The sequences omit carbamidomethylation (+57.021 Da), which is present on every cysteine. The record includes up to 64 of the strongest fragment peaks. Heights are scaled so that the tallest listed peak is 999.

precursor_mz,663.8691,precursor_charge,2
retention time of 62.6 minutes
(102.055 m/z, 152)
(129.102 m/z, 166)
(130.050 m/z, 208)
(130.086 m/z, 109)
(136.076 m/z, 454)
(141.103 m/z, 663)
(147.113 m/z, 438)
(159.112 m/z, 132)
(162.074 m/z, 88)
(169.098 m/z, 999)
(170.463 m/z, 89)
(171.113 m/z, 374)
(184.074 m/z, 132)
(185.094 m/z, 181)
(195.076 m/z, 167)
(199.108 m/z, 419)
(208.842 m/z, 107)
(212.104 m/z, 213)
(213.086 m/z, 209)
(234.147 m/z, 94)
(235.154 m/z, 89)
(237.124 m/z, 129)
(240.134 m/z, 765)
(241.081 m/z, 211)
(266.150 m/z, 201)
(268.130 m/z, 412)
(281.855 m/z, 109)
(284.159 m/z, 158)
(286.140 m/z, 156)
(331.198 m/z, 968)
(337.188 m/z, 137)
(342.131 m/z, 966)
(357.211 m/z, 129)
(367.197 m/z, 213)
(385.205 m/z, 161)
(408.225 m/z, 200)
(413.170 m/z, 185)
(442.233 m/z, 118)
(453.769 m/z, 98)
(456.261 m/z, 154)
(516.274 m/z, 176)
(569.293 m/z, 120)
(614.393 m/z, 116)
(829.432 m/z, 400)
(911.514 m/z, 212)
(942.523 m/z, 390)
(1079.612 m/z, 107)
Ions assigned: 147.113 [y1] | 234.147 [y2] | 331.198 [y3] | 516.274 [y5] | 829.432 [y8] | 942.523 [y9] | 199.108 [b2] | 286.140 [b3] | 385.205 [b4] | 129.102 [y1-H2O] | 130.086 [y1-NH3] | 442.233 [y4-NH3] | 268.130 [b3-H2O] | 367.197 [b4-H2O] | 171.113 [a2] | 357.211 [a4] | 266.150 [internal PSV-H2O] | 284.159 [internal PSV] | 102.055 [immonium E]
Peptide call: TPSVIEALGQPSK, almost certain
Explained intensity: 42%
Protein match: ArfGAP with SH3 domain, ankyrin repeat and PH domain 2 (ASAP2, A0ABI7VQ32)
Organism: Felis catus
Measured neutral mass: 1325.724 Da
Order not fixed by the main ion series: T1-P2, E6-L8, G9-Q10

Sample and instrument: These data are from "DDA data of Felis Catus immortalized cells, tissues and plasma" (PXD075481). Sample source (organism): Felis catus. The sample: material: brain tissue; health: healthy. Digestion protease: trypsin. The mass spectrometer used was Q Exactive HF, with HCD as the fragmentation method.